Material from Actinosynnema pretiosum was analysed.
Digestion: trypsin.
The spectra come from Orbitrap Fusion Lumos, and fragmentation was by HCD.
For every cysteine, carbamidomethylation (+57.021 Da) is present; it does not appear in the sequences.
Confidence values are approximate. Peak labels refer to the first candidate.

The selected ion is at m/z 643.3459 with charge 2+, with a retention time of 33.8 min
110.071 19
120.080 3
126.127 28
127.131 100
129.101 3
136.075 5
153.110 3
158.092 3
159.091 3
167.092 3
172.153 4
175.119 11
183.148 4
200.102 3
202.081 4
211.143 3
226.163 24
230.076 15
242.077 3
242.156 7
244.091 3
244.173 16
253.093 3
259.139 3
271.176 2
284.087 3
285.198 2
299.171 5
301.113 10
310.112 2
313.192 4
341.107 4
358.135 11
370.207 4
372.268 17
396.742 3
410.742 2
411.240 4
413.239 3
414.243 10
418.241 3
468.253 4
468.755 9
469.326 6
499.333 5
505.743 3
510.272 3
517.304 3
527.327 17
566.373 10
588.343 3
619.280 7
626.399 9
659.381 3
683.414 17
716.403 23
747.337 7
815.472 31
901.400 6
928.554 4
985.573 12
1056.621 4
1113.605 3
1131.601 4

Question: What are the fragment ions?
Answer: {"y1": 175.119, "y4": 418.241, "y5": 517.304, "y6": 588.343, "y7": 659.381, "y8": 716.403, "y9": 815.472, "y10": 928.554, "y11": 985.573, "y12": 1056.621, "b2": 230.076, "b3": 301.113, "b4": 358.135, "y1-17": 158.092, "y2-17": 259.139, "b3-17": 284.087, "b4-17": 341.107, "a2": 202.081, "internal-GAA": 200.102, "internal-DAG": 244.091, "internal-VGAA": 299.171}

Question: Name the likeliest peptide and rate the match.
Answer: NDAGIVGAAVAATR
Conf.: confident
Next best: -

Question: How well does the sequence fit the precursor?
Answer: Against the calculated m/z of 643.3466, the error is -1.1 ppm.

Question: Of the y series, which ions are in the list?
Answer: y1, y4, y5, y6, y7, y8, y9, y10, y11 and y12.